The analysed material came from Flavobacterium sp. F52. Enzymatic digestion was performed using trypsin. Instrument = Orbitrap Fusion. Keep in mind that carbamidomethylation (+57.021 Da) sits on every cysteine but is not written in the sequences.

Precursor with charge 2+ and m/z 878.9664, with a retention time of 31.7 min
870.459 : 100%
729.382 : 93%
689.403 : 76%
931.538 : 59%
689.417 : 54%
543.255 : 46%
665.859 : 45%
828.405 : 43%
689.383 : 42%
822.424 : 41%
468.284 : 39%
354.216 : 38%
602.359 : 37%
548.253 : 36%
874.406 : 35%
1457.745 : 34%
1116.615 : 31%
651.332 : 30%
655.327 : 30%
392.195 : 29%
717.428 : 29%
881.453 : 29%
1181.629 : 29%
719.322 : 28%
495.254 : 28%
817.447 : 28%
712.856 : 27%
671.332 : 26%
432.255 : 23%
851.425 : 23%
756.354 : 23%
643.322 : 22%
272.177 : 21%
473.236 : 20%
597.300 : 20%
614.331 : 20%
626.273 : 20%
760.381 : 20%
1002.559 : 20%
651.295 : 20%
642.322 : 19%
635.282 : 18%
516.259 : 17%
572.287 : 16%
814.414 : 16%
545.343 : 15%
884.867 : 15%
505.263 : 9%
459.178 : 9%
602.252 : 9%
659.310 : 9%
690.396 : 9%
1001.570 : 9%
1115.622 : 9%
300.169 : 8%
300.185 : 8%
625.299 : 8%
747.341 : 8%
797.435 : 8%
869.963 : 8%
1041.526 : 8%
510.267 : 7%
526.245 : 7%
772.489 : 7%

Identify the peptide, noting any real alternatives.
LWENVNALQSGLKER, almost certain

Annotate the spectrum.
272.177: a2
300.169: b2
432.255: y3
543.255: b4
545.343: y4
602.359: y5
614.331: a5
625.299: b5-NH3
642.322: b5
689.403: y6
729.382: y13++
756.354: b6
817.447: y7
822.424: y14++
869.963: parent-H2O++
870.459: parent-NH3++
1001.570: y9
1115.622: y10
1457.745: y13

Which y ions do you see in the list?
y3, y4, y5, y6, y7, y9, y10, y13 and y14.

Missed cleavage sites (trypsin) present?
Yes, 1: after K13.

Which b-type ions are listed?
b2, b4, b5 and b6.

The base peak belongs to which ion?
For m/z 870.459, the assignment is parent-NH3++: the whole peptide after loss of ammonia.